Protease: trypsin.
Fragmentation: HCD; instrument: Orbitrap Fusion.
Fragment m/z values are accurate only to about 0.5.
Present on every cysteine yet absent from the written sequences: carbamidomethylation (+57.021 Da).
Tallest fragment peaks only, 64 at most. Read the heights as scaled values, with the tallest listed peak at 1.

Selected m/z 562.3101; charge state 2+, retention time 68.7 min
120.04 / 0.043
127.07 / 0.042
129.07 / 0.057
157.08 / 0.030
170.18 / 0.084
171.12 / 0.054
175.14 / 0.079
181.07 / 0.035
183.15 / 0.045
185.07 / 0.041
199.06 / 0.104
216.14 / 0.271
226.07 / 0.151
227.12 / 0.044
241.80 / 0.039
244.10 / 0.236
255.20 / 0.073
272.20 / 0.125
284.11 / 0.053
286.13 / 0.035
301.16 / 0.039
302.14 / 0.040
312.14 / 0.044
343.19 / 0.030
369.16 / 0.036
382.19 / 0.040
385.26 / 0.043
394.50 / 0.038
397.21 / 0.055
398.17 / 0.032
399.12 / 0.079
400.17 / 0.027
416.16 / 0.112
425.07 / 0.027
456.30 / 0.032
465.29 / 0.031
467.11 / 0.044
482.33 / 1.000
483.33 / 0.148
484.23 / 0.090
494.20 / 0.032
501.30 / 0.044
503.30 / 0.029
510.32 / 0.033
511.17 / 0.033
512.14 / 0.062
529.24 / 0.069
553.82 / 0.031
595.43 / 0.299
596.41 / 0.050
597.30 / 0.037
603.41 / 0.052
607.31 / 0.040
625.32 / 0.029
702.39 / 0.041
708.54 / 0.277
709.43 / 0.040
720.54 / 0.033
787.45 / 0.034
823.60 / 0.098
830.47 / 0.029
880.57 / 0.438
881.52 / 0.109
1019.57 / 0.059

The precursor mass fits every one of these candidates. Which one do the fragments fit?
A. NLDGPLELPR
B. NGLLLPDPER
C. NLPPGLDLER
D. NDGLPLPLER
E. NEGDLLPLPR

Choose E, NEGDLLPLPR. Matched b and y ions stand at 5 for A, 3 for B, 3 for C, 2 for D and 12 for E.

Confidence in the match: 99%
Peaks accounted for: y4 (482.33); y8 (880.57); y5 (595.43); y6 (708.54); a2 (216.14); b2 (244.10); b2-H2O (226.07); y4 iso1 (483.33); y2 (272.20); b4 (416.16); y8 iso1 (881.52); y7 (823.60); y1 (175.14); b4-NH3 (399.12); y2-NH3 (255.20); b5 (529.24); b5-NH3 (512.14); b3-NH3 (284.11); y5 iso1 (596.41); a5 (501.30); y3 (385.26); y6 iso1 (709.43); b3 (301.16); b5-H2O (511.17); y4-NH3 (465.29); b6-NH3 (625.32); b4-NH3 iso1 (400.17)